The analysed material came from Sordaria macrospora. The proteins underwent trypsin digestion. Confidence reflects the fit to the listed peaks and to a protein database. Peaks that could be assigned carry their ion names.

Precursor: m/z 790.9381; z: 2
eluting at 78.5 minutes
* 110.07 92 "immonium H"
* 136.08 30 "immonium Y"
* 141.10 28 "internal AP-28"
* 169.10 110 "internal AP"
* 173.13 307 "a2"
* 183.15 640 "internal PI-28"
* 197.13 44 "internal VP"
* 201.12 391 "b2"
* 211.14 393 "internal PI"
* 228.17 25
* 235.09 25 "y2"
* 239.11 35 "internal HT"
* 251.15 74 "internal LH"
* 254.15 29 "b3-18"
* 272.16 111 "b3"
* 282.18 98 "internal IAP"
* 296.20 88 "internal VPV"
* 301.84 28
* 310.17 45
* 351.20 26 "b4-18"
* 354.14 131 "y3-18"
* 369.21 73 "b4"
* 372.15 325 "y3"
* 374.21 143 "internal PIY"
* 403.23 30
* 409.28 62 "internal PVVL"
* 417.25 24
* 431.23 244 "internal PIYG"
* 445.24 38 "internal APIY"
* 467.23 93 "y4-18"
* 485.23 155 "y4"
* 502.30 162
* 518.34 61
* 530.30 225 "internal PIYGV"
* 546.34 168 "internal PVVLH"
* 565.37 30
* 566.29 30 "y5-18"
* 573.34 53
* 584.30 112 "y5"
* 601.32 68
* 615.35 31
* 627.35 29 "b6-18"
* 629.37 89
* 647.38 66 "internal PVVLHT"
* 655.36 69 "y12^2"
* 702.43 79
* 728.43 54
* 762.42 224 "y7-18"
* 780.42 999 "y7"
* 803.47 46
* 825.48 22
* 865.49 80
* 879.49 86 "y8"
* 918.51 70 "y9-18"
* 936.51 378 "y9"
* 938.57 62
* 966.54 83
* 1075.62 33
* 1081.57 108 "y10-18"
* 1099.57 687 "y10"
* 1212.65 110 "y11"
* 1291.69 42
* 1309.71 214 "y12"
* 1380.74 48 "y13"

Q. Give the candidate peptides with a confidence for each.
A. SIAPIYGVPVVLHTD [0.99]

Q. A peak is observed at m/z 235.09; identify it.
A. For m/z 235.09, the assignment is y2: the last 2 residues (TD), charge 1+.

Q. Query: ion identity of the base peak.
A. That peak, m/z 780.42, is y7: the last 7 residues (PVVLHTD), charge 1+.